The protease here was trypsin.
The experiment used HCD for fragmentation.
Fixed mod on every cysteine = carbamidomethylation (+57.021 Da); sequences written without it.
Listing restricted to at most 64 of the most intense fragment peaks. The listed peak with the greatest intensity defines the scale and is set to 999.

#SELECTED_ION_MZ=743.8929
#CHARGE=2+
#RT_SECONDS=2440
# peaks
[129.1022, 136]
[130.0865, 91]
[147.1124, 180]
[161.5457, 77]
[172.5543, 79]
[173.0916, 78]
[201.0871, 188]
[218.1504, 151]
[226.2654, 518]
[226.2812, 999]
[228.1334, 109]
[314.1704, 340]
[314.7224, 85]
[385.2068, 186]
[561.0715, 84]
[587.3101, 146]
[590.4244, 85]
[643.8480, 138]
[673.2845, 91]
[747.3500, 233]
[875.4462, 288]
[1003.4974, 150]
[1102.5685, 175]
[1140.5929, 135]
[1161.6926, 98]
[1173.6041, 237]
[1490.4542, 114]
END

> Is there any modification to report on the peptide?
The answer is no.

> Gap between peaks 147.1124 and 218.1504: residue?
Observed 71.0380, residue mass 71.0371, matched to alanine (A).

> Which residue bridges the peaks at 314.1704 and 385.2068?
Gap of 71.0364 observed, consistent with residue mass 71.0371 for alanine (A).

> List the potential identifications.
AELAVQKGEDDLAK [firm]

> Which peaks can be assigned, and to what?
{"314.17": "b3", "875.45": "y8", "1173.60": "y11", "747.35": "y7", "201.09": "b2", "385.21": "b4", "147.11": "y1", "1102.57": "y10", "218.15": "y2", "1003.50": "y9", "587.31": "y11^2", "643.85": "y12^2", "129.10": "y1-H2O", "228.13": "internal VQ", "130.09": "y1-NH3", "173.09": "a2"}

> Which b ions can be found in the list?
b2, b3 and b4.

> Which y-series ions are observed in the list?
y1, y2, y7, y8, y9, y10, y11 and y12.

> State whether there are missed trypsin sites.
Yes; the enzyme missed 1, after K7.